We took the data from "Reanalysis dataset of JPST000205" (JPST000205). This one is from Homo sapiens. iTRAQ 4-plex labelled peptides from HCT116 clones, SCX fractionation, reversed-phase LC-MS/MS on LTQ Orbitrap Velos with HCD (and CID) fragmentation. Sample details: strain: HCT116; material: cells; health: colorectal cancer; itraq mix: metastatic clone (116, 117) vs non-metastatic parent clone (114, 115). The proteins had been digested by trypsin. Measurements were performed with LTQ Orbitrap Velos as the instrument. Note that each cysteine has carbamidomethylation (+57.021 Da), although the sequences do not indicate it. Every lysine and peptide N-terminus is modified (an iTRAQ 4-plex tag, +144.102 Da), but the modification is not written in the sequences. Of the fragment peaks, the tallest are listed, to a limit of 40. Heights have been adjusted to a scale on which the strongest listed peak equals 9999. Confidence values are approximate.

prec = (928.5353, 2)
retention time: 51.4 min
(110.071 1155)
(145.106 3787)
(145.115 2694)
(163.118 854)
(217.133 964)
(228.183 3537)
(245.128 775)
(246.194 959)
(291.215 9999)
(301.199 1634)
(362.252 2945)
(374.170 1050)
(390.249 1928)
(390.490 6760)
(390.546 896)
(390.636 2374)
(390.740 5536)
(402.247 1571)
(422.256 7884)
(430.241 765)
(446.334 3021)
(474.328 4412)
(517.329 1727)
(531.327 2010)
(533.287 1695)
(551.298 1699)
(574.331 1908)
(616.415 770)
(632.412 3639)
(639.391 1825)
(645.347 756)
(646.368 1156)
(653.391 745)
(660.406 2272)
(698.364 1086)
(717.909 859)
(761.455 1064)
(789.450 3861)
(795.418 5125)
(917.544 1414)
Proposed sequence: GKWEKPFEMK
Confidence in the match: very high, 99%
Could also be: none
Mods: only the fixed ones
Calculated mass: 1855.0513 Da
Error: +2.5 ppm
Matched intensity: 57%
Backbone bonds with an ion: 8 of 9
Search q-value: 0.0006
Taxon: Bos taurus
Precursor neutral mass: 1855.056 Da
Residues the ladder does not order: G1-K2
Annotation:
| m/z | ion |
|---|---|
| 217.133 | internal PF-CO |
| 245.128 | internal PF |
| 291.215 | y1 |
| 374.170 | internal PFE |
| 402.247 | internal EK |
| 422.256 | y2 |
| 446.334 | a2 |
| 474.328 | b2 |
| 517.329 | internal KPF |
| 531.327 | b5^2 |
| 533.287 | y3-H2O |
| 551.298 | y3 |
| 632.412 | a3 |
| 646.368 | internal EKPF |
| 653.391 | b7^2 |
| 660.406 | b3 |
| 698.364 | y4 |
| 717.909 | b8^2 |
| 761.455 | a4 |
| 789.450 | b4 |
| 795.418 | y5 |